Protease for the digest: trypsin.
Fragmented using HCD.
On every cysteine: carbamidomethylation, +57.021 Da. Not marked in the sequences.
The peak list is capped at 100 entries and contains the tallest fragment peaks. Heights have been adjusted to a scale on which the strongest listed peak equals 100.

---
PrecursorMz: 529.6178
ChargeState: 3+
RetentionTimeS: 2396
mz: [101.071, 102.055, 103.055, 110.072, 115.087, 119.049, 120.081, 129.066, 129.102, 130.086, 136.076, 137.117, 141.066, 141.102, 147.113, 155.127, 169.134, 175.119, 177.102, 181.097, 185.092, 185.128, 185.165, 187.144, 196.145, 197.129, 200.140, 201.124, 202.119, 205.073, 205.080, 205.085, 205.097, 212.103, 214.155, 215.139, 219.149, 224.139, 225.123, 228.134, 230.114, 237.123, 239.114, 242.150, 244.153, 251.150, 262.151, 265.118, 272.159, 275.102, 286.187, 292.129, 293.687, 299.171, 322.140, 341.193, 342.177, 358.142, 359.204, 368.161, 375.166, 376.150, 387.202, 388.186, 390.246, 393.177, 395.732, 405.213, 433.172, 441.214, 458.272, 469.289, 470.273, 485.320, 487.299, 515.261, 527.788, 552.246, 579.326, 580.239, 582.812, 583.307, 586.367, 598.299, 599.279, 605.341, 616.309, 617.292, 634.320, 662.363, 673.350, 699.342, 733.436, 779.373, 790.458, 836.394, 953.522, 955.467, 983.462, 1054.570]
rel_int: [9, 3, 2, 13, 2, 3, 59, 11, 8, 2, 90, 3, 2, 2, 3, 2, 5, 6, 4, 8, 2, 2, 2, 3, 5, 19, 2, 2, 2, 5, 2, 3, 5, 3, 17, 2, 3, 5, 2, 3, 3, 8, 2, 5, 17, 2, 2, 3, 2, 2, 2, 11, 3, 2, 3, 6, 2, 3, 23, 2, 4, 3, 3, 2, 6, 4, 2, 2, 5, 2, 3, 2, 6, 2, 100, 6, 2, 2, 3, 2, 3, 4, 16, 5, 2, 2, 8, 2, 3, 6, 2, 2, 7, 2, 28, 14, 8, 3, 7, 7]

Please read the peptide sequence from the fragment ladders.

The precursor ion (m/z 529.6178, charge 3+) has a neutral mass of 1585.832 Da.

y-ion series, C-terminus onward, starting at 19.018 (water plus a proton):
y1 147.113: +128.095 = K
y3 390.246: +243.133 = a gap that may be D + K, or R + S (this step gives no order)
y4 487.299: +97.053 = P
y5 586.367: +99.068 = V
y6 733.436: +147.069 = F
y7 790.458: +57.022 = G
y8 953.522: +163.064 = Y
y9 1054.570: +101.048 = T
Remainder from the last y ion to MH+: 532.27 = an unresolved gap

b series from the N-terminal end, starting value H+ (1.007):
b2 242.150: +241.143 = a gap that may be L/I + Q (this step gives no order)
b3 405.213: +163.063 = Y
b5 634.320: +229.107 = a gap that may be Q + T (this step gives no order)

Across the two ladders, b 405.213 to the complement of y 1054.570: 128.06 = Q

That gives (241.143 Da)YQTYGFVP(243.133 Da)K; these steps do not settle the rest.

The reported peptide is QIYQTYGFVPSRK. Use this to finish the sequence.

- QI: calculated 241.143, observed 241.143
- SR: calculated 243.133, observed 243.133
Total: 1585.825 Da calculated, 1585.832 Da from the precursor.

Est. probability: 0.99
Fragment assignments:
- y1, 147.113
- y3, 390.246
- y4, 487.299
- y4++, 244.153
- y5, 586.367
- y5++, 293.687
- y6, 733.436
- y7, 790.458
- y7++, 395.732
- y8, 953.522
- y9, 1054.570
- y9++, 527.788
- y11++, 673.350
- b2, 242.150
- b3, 405.213
- b5, 634.320
- y1-H2O, 129.102
- y1-NH3, 130.086
- y2-NH3, 286.187
- y4-H2O, 469.289
- y4-NH3, 470.273
- y10-H2O++, 582.812
- y10-NH3++, 583.307
- b2-H2O, 224.139
- b2-NH3, 225.123
- b3-H2O, 387.202
- b3-NH3, 388.186
- b4-H2O, 515.261
- b5-H2O, 616.309
- b5-NH3, 617.292
- b6-H2O, 779.373
- b7-H2O, 836.394
- b8-H2O, 983.462
- a1, 101.071
- a2, 214.155
- internal-VP-CO, 169.134
- internal-GF-CO, 177.102
- internal-PS, 185.092
- internal-VP, 197.129
- internal-QT-CO, 202.119
- internal-GF, 205.097
- internal-QT-H2O, 212.103
- internal-QT, 230.114
- internal-TY-CO, 237.123
- internal-TY, 265.118
- internal-YQ, 292.129
- internal-TYG, 322.140
- internal-PSR, 341.193
- internal-YGF, 368.161
- internal-YQT-H2O, 375.166
- internal-YQT, 393.177
- immonium F, 120.081
- immonium Y, 136.076